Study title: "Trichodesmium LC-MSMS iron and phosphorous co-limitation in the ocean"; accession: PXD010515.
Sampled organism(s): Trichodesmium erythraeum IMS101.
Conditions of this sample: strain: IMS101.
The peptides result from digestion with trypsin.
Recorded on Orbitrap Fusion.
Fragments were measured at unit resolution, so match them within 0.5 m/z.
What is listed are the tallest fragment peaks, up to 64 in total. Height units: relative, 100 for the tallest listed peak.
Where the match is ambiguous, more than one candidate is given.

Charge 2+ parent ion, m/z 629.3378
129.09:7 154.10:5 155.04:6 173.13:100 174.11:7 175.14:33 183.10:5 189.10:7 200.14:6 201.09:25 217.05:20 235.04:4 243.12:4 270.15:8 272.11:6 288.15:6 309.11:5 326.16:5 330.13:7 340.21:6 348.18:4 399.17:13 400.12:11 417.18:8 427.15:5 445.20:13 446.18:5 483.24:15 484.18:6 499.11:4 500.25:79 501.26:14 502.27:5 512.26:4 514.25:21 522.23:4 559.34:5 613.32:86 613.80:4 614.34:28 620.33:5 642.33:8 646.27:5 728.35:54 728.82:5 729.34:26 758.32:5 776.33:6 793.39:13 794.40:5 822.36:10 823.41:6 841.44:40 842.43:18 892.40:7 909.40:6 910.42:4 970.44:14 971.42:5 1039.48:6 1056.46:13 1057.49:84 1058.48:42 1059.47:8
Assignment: SISELDIPLDR [99%]
Formula: C54H92N14O20; Precursor error: -0.1 ppm; Matched intensity: 68%
Peak labels:
129.09 7 none
154.10 5 none
155.04 6 none
173.13 100 a2
174.11 7 none
175.14 33 y1
183.10 5 b2-H2O
189.10 7 none
200.14 6 none
201.09 25 b2
217.05 20 none
235.04 4 none
243.12 4 none
270.15 8 b3-H2O
272.11 6 y2-H2O
288.15 6 b3
309.11 5 none
326.16 5 none
330.13 7 none
340.21 6 none
348.18 4 none
399.17 13 b4-H2O
400.12 11 none
417.18 8 b4
427.15 5 none
445.20 13 none
446.18 5 none
483.24 15 y4-NH3
484.18 6 y4-NH3 iso1
499.11 4 none
500.25 79 y4
501.26 14 y4 iso1
502.27 5 none
512.26 4 b5-H2O
514.25 21 none
522.23 4 none
559.34 5 none
613.32 86 y5
613.80 4 none
614.34 28 none
620.33 5 p-H2O^2
642.33 8 none
646.27 5 none
728.35 54 y6
728.82 5 none
729.34 26 none
758.32 5 b7
776.33 6 none
793.39 13 none
794.40 5 none
822.36 10 none
823.41 6 none
841.44 40 y7
842.43 18 y7 iso1
892.40 7 none
909.40 6 none
910.42 4 none
970.44 14 y8
971.42 5 y8 iso1
1039.48 6 y9-H2O
1056.46 13 none
1057.49 84 y9
1058.48 42 y9 iso1
1059.47 8 none